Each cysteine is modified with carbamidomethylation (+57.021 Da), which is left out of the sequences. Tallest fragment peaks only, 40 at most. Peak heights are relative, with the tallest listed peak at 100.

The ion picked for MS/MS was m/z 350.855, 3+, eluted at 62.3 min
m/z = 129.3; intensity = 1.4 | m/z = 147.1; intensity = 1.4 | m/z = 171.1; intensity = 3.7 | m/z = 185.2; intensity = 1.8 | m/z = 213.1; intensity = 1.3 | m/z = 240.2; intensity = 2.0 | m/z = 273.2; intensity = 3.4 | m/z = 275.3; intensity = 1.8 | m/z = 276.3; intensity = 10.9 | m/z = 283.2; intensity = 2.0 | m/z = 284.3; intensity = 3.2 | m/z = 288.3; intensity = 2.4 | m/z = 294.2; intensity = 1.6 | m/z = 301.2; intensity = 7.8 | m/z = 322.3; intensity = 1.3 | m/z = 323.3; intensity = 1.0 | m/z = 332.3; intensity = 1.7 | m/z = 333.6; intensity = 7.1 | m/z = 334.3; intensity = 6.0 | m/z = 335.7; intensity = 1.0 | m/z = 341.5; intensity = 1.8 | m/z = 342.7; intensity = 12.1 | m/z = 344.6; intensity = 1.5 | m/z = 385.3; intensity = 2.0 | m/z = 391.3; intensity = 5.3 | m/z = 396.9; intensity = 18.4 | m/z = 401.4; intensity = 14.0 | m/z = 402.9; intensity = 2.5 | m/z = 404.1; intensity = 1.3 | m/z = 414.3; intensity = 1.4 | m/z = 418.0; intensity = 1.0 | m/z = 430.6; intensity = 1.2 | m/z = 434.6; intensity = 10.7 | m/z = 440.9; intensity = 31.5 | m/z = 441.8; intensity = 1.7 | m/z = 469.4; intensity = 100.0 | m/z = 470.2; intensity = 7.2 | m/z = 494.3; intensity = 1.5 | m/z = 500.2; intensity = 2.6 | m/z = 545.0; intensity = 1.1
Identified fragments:
276.3	y4 2+
333.6	y5 2+ +D
391.3	y6 2+ +D
440.9	y7 2+ +V
469.4	y8 2+ +G
171.1	b2 +LG
500.2	b5 +VDD
Rank 1: LGVDDFEKK - 99%
Calculated monoisotopic mass: 1049.5393 Da
Share of listed intensity explained: 57%
Backbone bonds with an ion: 5 of 8
Neutral mass: 1049.543 Da
Order taken from the database: F6-K9

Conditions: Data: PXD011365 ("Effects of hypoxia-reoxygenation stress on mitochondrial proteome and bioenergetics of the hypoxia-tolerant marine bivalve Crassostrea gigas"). Species of origin: Magallana gigas. Recorded for this sample: material: gill mitochondria; extract: phosphoprotein-enriched mitochondrial proteins. Digestion of the proteins employed trypsin. Dissociation method: CID. Expect fragment mass errors of up to 0.5 m/z.